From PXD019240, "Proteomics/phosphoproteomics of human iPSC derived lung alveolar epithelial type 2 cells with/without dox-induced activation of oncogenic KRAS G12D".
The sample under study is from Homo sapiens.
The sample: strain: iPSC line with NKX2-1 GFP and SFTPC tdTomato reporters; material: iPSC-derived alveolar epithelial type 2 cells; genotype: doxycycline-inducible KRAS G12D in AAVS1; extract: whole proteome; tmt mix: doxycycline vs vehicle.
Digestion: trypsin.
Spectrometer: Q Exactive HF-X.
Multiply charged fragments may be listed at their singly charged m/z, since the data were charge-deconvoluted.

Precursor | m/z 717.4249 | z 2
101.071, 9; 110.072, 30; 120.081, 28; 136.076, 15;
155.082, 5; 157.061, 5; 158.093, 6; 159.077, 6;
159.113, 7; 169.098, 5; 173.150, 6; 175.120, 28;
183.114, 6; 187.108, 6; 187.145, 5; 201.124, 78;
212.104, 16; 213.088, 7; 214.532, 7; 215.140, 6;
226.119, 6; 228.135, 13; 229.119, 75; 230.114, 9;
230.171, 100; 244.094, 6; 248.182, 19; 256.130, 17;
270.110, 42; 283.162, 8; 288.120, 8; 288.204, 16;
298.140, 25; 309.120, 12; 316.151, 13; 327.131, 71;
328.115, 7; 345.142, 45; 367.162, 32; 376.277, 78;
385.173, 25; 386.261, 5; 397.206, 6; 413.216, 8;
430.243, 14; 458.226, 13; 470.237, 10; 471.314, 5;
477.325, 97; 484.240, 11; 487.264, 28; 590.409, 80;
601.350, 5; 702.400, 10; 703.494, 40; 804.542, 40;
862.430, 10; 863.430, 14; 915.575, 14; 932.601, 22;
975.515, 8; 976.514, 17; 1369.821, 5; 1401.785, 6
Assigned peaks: 101.07 [immonium Q]; 159.11 [internal-SV-CO]; 169.10 [internal-SV-H2O]; 187.11 [internal-SV]; 187.15 [internal-TL-CO]; 201.12 [a2]; 212.10 [internal-QT-H2O]; 215.14 [internal-TL]; 228.14 [internal-VQ]; 229.12 [b2]; 230.11 [internal-QT]; 230.17 [tag ion]; 298.14 [b3-H2O]; 316.15 [b3]; 376.28 [y1]; 385.17 [b4-H2O]; 477.33 [y2]; 484.24 [b5-H2O]; 590.41 [y3]; 703.49 [y4]; 804.54 [y5]; 915.58 [y6-NH3]; 932.60 [y6]
Likeliest peptide: DLSSVQTLLTK[+229.1629]
Posterior probability: 99%
Monoisotopic mass: 1432.8340 Da | Matched intensity: 56% | Cleavages seen: 8 of 10 | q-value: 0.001 | Source protein: Spectrin alpha chain, non-erythrocytic 1 (SPTAN1, Q13813) | Location: 2007-2017 | Species: Homo sapiens | Stretches of unproven order: D1-L2, S4-V5